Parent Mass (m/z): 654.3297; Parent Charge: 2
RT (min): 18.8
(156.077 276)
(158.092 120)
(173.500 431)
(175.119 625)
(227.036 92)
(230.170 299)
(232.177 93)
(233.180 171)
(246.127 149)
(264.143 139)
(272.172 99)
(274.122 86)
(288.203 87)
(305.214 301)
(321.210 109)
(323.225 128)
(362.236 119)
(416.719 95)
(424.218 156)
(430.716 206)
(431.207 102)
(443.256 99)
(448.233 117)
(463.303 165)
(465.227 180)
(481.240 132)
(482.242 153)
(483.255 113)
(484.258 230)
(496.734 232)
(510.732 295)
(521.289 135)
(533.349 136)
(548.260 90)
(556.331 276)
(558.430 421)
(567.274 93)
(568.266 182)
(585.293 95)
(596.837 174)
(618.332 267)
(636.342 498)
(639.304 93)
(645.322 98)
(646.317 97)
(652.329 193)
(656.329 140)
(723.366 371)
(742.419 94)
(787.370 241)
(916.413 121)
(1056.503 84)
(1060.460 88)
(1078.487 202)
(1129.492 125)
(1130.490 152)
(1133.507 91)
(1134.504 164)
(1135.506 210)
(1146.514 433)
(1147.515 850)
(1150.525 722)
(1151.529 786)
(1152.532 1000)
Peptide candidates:
1. (+304.21)-SEMAHC(+57.02)LR	secure
Formula: C47[13C]7H91N15[15N]2O16S2
Calculated monoisotopic mass: 1306.6447 Da
Bonds covered: 7 of 7
Protein's organism: Rattus norvegicus
Neutral mass: 1306.645 Da
Order not shown by the fragments: none
Marked peaks:
ion	m/z
y1	175.119
y2	288.203
y3	448.233
y4	585.293
y5	656.329
y6	787.370
y7	916.413
b2	521.289
b3	652.329
b4	723.366
b5^2	430.716
b6^2	510.732
b7^2	567.274
y1-NH3	158.092
y3-NH3	431.207
y4-NH3	568.266
y5-NH3	639.304
precursor-H2O^2	645.322
intact tag	305.214

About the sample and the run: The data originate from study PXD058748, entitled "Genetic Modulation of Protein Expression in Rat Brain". The origin of the sample is Rattus norvegicus. Sample conditions: material: whole brain. Enzymatic digestion was performed using trypsin. Fragmentation by HCD; spectra measured on Orbitrap Fusion.